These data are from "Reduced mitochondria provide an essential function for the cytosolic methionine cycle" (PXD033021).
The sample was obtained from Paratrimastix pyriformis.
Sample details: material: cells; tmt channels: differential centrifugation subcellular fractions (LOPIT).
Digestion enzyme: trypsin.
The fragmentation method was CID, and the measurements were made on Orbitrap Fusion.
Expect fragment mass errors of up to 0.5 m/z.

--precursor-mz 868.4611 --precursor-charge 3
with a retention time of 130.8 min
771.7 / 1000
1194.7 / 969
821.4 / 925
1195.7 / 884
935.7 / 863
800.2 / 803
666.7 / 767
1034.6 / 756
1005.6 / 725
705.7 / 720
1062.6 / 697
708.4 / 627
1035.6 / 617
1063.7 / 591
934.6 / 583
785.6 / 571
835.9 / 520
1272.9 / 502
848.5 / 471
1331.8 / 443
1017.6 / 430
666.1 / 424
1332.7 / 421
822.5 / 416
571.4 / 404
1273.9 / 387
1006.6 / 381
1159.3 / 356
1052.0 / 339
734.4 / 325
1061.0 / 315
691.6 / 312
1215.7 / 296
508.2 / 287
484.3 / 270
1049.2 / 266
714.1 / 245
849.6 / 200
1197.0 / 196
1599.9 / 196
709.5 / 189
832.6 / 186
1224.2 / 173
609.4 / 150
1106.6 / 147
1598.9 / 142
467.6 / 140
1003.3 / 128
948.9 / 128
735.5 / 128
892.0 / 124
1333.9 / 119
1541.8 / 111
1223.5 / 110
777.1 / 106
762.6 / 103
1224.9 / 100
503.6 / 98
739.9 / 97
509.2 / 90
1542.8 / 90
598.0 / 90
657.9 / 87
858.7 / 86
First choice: [+229.1629]-YDTVIIAGPIHC[+57.0215]WNYSPVLR
Confidence in the match: confident
PTMs: a TMT 6/10/11-plex tag on the N-terminus and carbamidomethylation on C12
Elemental formula: C118[13C]4H184N29[15N]O31S
Calculated mass: 2602.3569 Da
Precursor mass error: +1.8 ppm
Bond coverage: 14 of 19
Precursor neutral mass: 2602.361 Da
Order not shown by the fragments: Y1-D2, P9-I10, P17-R20
Assigned peaks: 771.7 y12^2, 1194.7 y9, 821.4 b5, 1195.7 y9 isotope, 935.7 b14^2, 800.2 y13^2, 666.7 y10^2, 1034.6 y8, 1005.6 b7, 705.7 b11^2, 1062.6 b8, 708.4 b4, 1035.6 y8 isotope, 1063.7 b8 isotope, 934.6 b6, 785.6 b12^2, 835.9 y14^2, 1272.9 b10, 848.5 y7, 1331.8 y10, 1332.7 y10 isotope, 822.5 b5 isotope, 571.4 y5, 1273.9 b10 isotope, 1006.6 b7 isotope, 734.4 y6, 508.2 b2, 484.3 y4, 714.1 y11-H2O^2, 849.6 y7 isotope, 709.5 b4 isotope, 609.4 b3, 1598.9 y13, 948.9 y16^2, 735.5 y6 isotope, 892.0 y15^2, 1541.8 y12, 762.6 y12-H2O^2, 509.2 b2 isotope, 1542.8 y12 isotope, 598.0 y9^2